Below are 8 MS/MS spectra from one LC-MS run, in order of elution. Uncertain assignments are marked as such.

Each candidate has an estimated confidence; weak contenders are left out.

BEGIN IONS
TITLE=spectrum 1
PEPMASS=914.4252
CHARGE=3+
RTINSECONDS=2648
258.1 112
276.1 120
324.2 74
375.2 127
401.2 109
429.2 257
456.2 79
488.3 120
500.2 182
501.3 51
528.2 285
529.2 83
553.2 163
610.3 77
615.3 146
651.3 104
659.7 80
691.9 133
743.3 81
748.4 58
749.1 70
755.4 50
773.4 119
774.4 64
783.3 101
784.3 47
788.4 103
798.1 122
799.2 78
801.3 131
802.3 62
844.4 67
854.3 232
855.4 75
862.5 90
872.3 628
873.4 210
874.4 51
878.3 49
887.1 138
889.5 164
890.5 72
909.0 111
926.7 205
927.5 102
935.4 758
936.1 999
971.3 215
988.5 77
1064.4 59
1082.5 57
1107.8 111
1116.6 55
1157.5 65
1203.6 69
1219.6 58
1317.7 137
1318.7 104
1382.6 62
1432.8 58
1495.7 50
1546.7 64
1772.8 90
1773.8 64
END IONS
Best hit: TSCHVSWAPPENDGGSQVTHYIVEK 99%
PTMs: none
Molecular formula: C119H177N33O40S
Cleavages seen: 18 of 24
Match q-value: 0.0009
Interpreted peaks:
mz,ion
258.1,y2-H2O
276.1,y2
375.2,y3
401.2,b7++ or a4
429.2,b4
488.3,y4
500.2,a5
528.2,b5
529.2,b5 isotope
615.3,b6
651.3,y5
659.7,y12++
773.4,a7
783.3,b7-H2O
784.3,b7-H2O isotope
788.4,y6
801.3,b7
802.3,b7 isotope
844.4,a8
854.3,b8-H2O
855.4,b8-H2O isotope
872.3,b8
873.4,b8 isotope
887.1,y16++
889.5,y7
890.5,y7 isotope
926.7,b18++ or y17-H2O++
935.4,y17++
971.3,y18++
988.5,y8
1107.8,y20++
1116.6,y9
1203.6,y10
1317.7,y12
1318.7,y12 isotope
1432.8,y13
1546.7,y14
1772.8,y16
1773.8,y16 isotope

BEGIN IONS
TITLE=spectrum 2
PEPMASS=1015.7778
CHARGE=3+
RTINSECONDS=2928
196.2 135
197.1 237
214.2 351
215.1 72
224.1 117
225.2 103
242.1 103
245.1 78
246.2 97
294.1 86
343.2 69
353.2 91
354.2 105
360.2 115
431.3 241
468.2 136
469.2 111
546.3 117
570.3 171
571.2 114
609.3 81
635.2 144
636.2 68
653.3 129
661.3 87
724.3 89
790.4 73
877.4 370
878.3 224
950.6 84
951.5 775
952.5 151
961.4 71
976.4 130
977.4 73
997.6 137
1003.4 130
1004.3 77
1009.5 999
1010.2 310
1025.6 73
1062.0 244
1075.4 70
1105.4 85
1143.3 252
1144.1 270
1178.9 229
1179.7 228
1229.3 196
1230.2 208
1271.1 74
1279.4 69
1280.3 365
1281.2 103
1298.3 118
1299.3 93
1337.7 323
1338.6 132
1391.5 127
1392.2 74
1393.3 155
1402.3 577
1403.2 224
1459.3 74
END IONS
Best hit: QLEDTTAYCGERVELECEVSEDDANVK 99%
PTMs: none
Molecular formula: C124H197N33O52S2
Cleavages seen: 15 of 26
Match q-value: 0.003
Interpreted peaks:
mz,ion
214.2,a2
224.1,b2-H2O
242.1,b2
246.2,y2
353.2,b3-H2O
354.2,b3-NH3
360.2,y3
431.3,y4
468.2,b4-H2O
546.3,y5
570.3,b5-NH3
661.3,y6
877.4,y8
878.3,y8 isotope
976.4,y9
977.4,y9 isotope
1025.6,b9
1105.4,y10
1144.1,y20++
1230.2,y22++
1280.3,y23++
1337.7,y12
1338.6,y12 isotope
1402.3,y25++
1459.3,y26++

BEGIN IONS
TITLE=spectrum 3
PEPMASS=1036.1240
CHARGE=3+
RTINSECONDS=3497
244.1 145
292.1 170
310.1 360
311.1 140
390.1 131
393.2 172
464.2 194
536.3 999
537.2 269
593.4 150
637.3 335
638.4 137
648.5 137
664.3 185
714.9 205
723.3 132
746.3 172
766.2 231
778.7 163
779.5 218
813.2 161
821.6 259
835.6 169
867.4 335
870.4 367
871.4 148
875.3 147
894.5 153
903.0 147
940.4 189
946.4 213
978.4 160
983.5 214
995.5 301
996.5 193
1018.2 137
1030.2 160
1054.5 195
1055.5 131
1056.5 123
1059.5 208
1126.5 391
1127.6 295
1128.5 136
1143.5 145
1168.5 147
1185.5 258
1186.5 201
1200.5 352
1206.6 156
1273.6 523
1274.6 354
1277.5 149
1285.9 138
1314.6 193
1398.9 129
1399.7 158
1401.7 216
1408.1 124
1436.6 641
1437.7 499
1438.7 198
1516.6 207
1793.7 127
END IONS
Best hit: KYQEDFENMKDQ[+0.9840]IYFMQTETPEYK 75%; or KYQEDFEN[+0.9840]MKDQIYFMQTETPEYK 10%
Interpreted peaks, assuming the first:
mz,ion
292.1,b2
310.1,y2
536.3,y4
537.2,y4 isotope
593.4,b9++
637.3,y5
638.4,y5 isotope
664.3,b5
714.9,b11++
723.3,y17+++
779.5,b12++
867.4,y7
940.4,b7
978.4,y8-NH3
995.5,y8
996.5,y8 isotope
1030.2,parent-H2O+++
1054.5,b8
1055.5,b8 isotope
1126.5,y9
1127.6,y9 isotope
1168.5,b9-NH3
1185.5,b9
1186.5,b9 isotope
1273.6,y10
1274.6,y10 isotope
1285.9,b20++
1408.1,y22++
1436.6,y11
1437.7,y11 isotope
1793.7,y14

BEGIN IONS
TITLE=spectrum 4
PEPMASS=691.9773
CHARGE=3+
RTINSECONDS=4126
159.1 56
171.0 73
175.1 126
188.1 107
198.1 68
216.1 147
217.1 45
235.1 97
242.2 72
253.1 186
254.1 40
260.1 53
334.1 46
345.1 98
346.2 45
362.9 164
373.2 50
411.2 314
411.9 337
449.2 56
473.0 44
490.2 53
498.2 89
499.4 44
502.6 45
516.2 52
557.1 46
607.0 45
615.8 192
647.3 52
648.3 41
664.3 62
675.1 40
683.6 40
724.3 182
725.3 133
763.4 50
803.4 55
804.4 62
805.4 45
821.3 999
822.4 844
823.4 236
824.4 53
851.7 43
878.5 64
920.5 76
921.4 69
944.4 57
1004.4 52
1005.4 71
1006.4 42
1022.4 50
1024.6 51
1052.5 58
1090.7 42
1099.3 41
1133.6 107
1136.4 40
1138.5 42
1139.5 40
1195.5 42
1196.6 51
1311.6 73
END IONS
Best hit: NTFWDVDGSMVPPEWHR[+0.9840] 85%
PTMs: citrullination on R17
Molecular formula: C94H128N24O28S
Cleavages seen: 8 of 16
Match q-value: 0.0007
Interpreted peaks:
mz,ion
188.1,a2
198.1,b2-H2O
216.1,b2
345.1,b3-H2O
411.9,y6++
664.3,b5
724.3,b13++
725.3,y5
804.4,y6-H2O
822.4,y6
823.4,y6 isotope
878.5,b7
1004.4,b9-H2O
1005.4,b9-NH3
1006.4,b9-NH3 isotope
1022.4,b9
1052.5,y8
1136.4,b10-NH3
1196.6,y10
1311.6,y11

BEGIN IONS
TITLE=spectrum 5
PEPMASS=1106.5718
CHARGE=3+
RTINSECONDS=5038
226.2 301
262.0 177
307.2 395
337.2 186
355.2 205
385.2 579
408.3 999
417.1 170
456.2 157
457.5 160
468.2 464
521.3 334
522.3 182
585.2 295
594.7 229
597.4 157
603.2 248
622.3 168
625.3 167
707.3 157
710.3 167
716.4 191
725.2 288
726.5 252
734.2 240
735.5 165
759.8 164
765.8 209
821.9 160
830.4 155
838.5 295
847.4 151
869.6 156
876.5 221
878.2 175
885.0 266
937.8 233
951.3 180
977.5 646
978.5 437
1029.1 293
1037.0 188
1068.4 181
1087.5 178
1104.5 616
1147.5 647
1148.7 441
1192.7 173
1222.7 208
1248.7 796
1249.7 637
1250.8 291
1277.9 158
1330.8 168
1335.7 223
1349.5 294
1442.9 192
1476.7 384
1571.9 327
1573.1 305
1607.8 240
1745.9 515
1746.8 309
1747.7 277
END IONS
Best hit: EAFSSVIIKEPQIEPTADLTGITNQLITC[+57.0215]K isolated at M+1 60%; or EAFSSVIIKEPQ[+0.9840]IEPTADLTGITNQLITC[+57.0215]K 20%
Interpreted peaks, assuming the first:
mz,ion
307.2,y2
408.3,y3
417.1,b4-H2O
521.3,y4
603.2,b6-H2O
716.4,b7-H2O
734.2,b7
847.4,b8
876.5,y7
977.5,y8
1104.5,b10
1147.5,y10
1148.7,y10 isotope
1248.7,y11
1249.7,y11 isotope
1442.9,b13
1476.7,y13
1571.9,b14
1745.9,y16
1746.8,y16 isotope

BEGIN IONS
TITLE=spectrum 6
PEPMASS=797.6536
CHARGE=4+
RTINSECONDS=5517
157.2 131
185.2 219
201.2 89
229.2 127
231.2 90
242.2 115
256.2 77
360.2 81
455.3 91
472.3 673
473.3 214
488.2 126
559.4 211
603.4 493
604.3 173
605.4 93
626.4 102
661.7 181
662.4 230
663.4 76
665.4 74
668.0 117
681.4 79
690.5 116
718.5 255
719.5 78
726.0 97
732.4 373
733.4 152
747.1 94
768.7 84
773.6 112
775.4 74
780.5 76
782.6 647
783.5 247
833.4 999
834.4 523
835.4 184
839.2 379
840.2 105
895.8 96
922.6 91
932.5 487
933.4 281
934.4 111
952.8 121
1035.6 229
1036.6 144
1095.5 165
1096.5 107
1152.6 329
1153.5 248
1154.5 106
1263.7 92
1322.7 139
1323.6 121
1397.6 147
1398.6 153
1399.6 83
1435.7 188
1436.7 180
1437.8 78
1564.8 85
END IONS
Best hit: LAASEAATAISHQAIQILGGMGYVTEMPAER isolated at M+1 80%; or LAASEAATAISHQAIQ[+0.9840]ILGGMGYVTEMPAER 5%
Interpreted peaks, assuming the first:
mz,ion
157.2,a2
185.2,b2
256.2,b3
455.3,y4-NH3 or b5-NH3
472.3,y4 or b5
603.4,y5
604.3,y5 isotope
626.4,b13++
718.5,b15++
732.4,y6
733.4,y6 isotope
773.6,b16-H2O++
782.6,b16++
833.4,y7
834.4,y7 isotope
839.2,b17++
895.8,b18++
932.5,y8
933.4,y8 isotope
952.8,b20++
1095.5,y9
1096.5,y9 isotope
1152.6,y10
1153.5,y10 isotope
1322.7,b14 or y25++
1397.6,y13
1435.7,b15
1436.7,b15 isotope

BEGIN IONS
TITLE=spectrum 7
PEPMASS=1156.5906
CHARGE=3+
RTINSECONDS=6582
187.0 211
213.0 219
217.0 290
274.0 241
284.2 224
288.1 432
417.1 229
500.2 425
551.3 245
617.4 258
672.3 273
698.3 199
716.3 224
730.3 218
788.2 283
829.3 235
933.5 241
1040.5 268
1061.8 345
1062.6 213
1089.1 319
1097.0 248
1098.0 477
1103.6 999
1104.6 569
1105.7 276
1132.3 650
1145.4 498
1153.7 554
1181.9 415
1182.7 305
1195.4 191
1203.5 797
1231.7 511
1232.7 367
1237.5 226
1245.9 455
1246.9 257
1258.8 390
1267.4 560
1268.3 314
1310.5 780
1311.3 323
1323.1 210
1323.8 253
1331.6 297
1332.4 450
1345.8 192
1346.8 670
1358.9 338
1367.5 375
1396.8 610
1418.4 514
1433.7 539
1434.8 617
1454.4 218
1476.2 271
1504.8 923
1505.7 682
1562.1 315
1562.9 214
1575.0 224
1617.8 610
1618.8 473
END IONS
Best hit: ETADTDTAEQ[+0.9840]VIASFRILASDKPYILAEELR isolated at M+1 90%
PTMs: deamidation on Q10
Molecular formula: C152H244N38O54
Cleavages seen: 14 of 30
Interpreted peaks:
mz,ion
213.0,b2-H2O
274.0,a3 or y4++
284.2,b3-H2O
288.1,y2
417.1,b4
500.2,b5-H2O
617.4,y5
716.3,b7-H2O
730.3,y6
1097.0,y19++
1103.6,y9
1104.6,y9 isotope
1231.7,y10
1232.7,y10 isotope
1267.4,y22++
1331.6,y23++
1346.8,y11
1367.5,y24++
1433.7,y12
1504.8,y13
1505.7,y13 isotope
1617.8,y14
1618.8,y14 isotope

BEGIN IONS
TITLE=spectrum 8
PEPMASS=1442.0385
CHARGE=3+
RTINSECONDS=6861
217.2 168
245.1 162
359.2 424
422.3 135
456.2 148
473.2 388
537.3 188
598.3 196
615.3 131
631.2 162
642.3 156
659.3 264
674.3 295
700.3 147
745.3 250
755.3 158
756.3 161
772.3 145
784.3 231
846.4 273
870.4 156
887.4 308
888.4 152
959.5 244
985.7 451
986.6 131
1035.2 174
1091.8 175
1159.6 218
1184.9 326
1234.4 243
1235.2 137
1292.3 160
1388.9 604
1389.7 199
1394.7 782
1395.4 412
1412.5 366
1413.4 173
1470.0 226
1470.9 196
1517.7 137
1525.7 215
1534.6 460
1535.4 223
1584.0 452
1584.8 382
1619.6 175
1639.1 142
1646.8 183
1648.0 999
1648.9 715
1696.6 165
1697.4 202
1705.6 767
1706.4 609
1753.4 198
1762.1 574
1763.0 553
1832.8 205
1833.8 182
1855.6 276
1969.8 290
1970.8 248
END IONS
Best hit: AAPFNNWLDGAVEDLQDVWLVHSVEETQSLLTAHDQFK isolated at M+1 75%; or AAPFNNWLDGAVEDLQ[+0.9840]DVWLVHSVEETQSLLTAHDQFK 5%
Interpreted peaks, assuming the first:
mz,ion
359.2,a4
422.3,y3
473.2,a5
537.3,y4
598.3,b6-NH3
615.3,b6
674.3,y5
745.3,y6
784.3,b7-NH3
846.4,y7
959.5,y8
985.7,y17++
1035.2,y18++
1091.8,y19++
1159.6,y10
1184.9,y20++
1234.4,y21++
1388.9,y12
1394.7,y36+++ or b25-H2O++
1412.5,y24++
1470.0,y25++
1517.7,y13
1534.6,y26++
1584.0,y27++
1619.6,y28++
1646.8,y14
1648.0,y29++
1705.6,y30++
1762.1,y31++
1832.8,y16
1833.8,y16 isotope
1969.8,y17
1970.8,y17 isotope

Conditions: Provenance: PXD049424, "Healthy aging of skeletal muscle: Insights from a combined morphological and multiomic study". Derived from Homo sapiens. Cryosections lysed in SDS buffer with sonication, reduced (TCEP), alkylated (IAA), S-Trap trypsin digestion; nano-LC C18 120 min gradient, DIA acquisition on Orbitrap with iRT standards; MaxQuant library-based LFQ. The sample: material: skeletal muscle biopsy; clinical group: healthy (no neuromuscular disorder); extract: whole tissue protein lysate, tryptic digest. Digestion protease: trypsin. Tandem mass spectra were obtained on Orbitrap Fusion Lumos by means of HCD fragmentation. MS2 resolution: low (0.5 m/z tolerance).